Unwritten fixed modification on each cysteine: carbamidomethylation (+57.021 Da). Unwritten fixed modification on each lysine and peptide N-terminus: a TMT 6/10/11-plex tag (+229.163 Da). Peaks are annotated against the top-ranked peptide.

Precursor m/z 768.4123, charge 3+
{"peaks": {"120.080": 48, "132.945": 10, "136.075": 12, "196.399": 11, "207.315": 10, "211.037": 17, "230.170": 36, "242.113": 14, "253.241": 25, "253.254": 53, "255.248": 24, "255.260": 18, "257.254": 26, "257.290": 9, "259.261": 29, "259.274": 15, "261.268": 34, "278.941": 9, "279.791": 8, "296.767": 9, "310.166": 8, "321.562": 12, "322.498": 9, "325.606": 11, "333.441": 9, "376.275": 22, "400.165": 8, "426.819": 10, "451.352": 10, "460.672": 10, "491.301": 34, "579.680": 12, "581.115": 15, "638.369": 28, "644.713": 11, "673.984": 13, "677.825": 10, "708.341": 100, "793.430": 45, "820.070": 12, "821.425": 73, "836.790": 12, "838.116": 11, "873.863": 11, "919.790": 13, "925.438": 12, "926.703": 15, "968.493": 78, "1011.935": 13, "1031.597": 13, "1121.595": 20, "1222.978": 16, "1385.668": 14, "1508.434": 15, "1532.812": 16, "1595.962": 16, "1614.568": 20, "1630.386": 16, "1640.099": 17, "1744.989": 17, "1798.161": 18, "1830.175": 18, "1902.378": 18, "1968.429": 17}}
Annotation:
y1 +K	376.275
y2 +D	491.301
y3 +F	638.369
y8	1121.595
b4	708.341
b5 +I	821.425
b6 +F	968.493
a5	793.430
int. PSG	242.113
Imm-F	120.080
Imm-Y	136.075
cleaved tag	230.170
Sequence: EEYGIFLTPSGELFDK
Posterior probability: 90%
Modifications: only the fixed ones; Formula: C102[13C]8H165N19[15N]2O32; Precursor mass error: +0.5 ppm; Explained intensity: 39%; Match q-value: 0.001; Observed mass: 2302.215 Da

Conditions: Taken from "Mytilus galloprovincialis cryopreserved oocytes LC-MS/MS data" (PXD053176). Species sampled: Mytilus galloprovincialis. Experimental condition: material: oocytes; multiplexed conditions: seawater control, DMSO 1.5 M, ethylene glycol 1.5 M, each cryoprotectant with flash freezing or monitored slow freezing; fraction: 5. Digestion enzyme: trypsin. Source instrument: LTQ Orbitrap Elite.